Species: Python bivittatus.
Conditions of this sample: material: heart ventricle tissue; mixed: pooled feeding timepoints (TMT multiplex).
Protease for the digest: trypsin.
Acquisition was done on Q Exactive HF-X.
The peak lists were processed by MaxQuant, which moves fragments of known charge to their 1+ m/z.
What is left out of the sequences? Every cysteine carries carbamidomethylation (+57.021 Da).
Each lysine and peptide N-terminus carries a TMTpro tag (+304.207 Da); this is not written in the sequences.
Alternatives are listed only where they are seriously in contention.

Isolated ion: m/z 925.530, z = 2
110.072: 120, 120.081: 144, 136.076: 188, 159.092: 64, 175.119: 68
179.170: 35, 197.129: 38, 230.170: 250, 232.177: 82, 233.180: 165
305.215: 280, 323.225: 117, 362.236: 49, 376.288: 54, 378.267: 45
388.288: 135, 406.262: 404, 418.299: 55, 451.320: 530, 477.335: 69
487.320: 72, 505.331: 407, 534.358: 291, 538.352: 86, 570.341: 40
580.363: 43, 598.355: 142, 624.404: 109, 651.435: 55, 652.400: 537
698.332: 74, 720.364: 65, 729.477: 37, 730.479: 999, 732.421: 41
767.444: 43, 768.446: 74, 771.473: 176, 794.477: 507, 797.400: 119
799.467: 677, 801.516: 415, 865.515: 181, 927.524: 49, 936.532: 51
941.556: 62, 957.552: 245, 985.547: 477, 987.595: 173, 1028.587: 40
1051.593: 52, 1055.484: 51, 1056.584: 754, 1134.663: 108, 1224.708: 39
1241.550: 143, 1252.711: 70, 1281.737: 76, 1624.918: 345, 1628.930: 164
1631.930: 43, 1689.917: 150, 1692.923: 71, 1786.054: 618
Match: TVFFWAPVM(+15.99)K
Estimated probability: 0.99
Modified residues: oxidation on M9 | Cleavages seen: 8 of 9 | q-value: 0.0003 | Source protein: Mitochondrial pyruvate carrier (MPC2, A0A9F2R2T0) | Protein positions: 39-48 | Protein's organism: Python bivittatus | Residues whose order the peaks leave open: P7-V8
Fragment annotation: 120.081 = imm. F; 159.092 = imm. W; 197.129 = internal-PV; 305.215 = intact tag; 378.267 = a1; 406.262 = b1; 451.320 = y1; 477.335 = a2; 487.320 = b2-H2O; 505.331 = b2; 534.358 = y2-CH4SO; 598.355 = y2; 624.404 = a3; 652.400 = b3; 730.479 = y4-CH4SO; 771.473 = a4; 794.477 = y4; 799.467 = b4; 801.516 = y5-CH4SO; 865.515 = y5; 957.552 = a5; 985.547 = b5; 987.595 = y6-CH4SO; 1028.587 = a6; 1051.593 = y6; 1056.584 = b6; 1134.663 = y7-CH4SO; 1224.708 = a8; 1252.711 = b8; 1281.737 = y8-CH4SO